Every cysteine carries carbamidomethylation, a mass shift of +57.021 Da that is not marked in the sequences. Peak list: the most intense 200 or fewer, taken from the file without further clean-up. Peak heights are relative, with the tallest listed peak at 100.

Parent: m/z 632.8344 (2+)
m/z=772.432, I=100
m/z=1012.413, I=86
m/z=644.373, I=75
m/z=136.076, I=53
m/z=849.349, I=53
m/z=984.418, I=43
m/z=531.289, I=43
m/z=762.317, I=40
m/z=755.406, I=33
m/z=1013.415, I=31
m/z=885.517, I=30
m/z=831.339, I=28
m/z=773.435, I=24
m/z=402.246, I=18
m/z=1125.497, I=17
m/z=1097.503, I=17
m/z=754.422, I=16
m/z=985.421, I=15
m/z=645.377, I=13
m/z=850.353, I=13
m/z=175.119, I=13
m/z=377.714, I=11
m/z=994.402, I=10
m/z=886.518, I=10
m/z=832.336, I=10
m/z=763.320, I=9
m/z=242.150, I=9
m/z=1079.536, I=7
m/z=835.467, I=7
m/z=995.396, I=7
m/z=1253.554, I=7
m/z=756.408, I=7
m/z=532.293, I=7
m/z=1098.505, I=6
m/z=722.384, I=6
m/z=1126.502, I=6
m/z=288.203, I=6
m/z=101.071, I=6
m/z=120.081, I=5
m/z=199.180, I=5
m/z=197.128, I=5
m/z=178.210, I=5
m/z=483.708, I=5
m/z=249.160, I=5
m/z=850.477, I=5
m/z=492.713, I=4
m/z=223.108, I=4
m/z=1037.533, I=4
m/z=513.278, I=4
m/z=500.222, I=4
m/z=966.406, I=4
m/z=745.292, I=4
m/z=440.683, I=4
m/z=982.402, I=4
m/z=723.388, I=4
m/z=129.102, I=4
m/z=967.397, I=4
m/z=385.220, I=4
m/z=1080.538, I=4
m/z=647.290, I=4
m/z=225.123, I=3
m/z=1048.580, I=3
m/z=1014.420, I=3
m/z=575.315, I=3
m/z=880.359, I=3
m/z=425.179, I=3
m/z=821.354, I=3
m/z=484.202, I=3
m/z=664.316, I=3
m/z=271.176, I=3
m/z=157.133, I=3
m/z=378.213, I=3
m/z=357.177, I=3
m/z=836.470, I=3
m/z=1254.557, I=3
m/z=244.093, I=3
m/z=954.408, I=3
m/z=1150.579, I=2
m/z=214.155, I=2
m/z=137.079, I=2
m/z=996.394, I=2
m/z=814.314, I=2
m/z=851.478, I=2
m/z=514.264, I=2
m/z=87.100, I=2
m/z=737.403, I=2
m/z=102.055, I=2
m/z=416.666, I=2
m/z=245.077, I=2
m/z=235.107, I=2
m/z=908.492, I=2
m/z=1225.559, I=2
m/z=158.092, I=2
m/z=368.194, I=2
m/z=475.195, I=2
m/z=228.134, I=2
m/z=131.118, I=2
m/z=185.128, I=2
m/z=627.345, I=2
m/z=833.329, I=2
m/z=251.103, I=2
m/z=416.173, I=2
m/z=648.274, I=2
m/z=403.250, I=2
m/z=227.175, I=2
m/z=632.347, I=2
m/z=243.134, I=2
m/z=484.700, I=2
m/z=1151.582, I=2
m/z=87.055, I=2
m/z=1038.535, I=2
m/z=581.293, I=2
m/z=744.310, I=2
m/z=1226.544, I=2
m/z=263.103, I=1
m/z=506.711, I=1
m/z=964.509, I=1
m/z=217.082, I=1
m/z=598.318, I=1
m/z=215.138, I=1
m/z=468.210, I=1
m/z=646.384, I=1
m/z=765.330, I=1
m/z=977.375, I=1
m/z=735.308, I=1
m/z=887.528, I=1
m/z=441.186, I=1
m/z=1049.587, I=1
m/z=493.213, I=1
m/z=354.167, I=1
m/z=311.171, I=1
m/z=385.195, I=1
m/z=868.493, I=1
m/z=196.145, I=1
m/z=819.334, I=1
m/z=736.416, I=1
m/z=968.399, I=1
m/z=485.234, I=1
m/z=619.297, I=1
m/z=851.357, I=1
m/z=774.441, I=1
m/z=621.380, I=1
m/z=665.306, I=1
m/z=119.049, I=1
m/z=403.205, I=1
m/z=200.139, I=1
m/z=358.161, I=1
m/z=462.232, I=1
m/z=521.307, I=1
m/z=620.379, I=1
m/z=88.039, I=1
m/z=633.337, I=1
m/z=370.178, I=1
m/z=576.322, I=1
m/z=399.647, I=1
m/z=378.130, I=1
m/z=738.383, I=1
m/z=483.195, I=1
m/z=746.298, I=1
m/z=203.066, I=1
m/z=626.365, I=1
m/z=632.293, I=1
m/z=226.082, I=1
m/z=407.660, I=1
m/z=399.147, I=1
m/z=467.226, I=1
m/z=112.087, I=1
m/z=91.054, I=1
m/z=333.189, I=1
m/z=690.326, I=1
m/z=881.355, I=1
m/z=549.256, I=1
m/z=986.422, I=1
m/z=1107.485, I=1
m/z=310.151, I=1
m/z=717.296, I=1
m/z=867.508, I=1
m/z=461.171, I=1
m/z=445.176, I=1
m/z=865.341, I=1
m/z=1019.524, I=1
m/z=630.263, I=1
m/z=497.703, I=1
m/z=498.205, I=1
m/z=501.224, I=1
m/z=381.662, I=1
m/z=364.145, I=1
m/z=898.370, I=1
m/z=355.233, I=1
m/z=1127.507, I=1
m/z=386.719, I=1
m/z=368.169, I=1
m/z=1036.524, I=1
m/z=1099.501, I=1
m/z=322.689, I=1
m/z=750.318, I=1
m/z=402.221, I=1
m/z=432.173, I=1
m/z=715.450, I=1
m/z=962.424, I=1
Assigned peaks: immonium N (87.055) | a1+ (102.055) | immonium R-NH3 (112.087) | y1-NH3+ (158.092) | y1+ (175.119) | y2-NH3+ (271.176) | y2+ (288.203) | y5++ (322.689) | y3-NH3+ (385.220) | y3+ (402.246) | y3+ 13C (403.250) | y4-H2O+ (513.278) | y4-NH3+ (514.264) | y4+ (531.289) | y4+ 13C (532.293) | y5-H2O+ (626.365) | y5-NH3+ (627.345) | y5+ (644.373) | y5+ 13C (645.377) | y5+ 13C2 (646.384)
Candidates:
1. [+42.0106]-SPHVTGIENIR | 99%
Chemical formula: C54H89N17O18 | Mass error: -2.3 ppm | Matched intensity: 17% | Bond coverage: 5 of 10

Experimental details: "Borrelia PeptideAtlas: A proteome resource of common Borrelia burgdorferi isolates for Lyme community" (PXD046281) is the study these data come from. Taxonomy: Borreliella burgdorferi.